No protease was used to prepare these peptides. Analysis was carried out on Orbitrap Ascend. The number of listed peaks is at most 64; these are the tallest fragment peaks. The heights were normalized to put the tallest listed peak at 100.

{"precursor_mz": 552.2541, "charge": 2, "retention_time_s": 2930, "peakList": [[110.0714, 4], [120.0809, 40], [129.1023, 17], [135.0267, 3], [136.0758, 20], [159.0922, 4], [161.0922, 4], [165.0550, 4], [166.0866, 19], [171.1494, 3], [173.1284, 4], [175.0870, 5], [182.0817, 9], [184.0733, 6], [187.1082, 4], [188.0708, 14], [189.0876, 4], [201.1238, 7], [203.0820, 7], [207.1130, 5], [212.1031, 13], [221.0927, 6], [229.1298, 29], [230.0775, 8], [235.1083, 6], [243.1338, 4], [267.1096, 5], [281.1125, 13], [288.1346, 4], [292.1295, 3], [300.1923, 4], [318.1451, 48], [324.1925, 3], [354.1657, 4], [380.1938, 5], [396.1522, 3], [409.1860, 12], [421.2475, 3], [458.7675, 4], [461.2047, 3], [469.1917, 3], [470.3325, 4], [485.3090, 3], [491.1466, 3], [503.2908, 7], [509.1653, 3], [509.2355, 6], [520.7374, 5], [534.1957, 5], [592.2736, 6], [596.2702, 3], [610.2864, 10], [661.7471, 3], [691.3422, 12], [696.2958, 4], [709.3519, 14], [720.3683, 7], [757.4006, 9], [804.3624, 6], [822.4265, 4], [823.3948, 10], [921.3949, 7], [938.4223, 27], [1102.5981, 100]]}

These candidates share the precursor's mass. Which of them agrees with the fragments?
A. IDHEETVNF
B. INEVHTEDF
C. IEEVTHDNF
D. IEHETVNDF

Select D (IEHETVNDF).

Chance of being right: 0.99
Fragment assignments:
166.09 → y1
281.11 → y2
243.13 → b2
380.19 → b3
509.24 → b4
610.29 → b5
709.35 → b6
823.39 → b7
938.42 → b8
592.27 → b5-H2O
691.34 → b6-H2O
921.39 → b8-NH3
461.20 → b8-NH3(2+)
396.15 → int(EHE)
110.07 → imm H
120.08 → imm F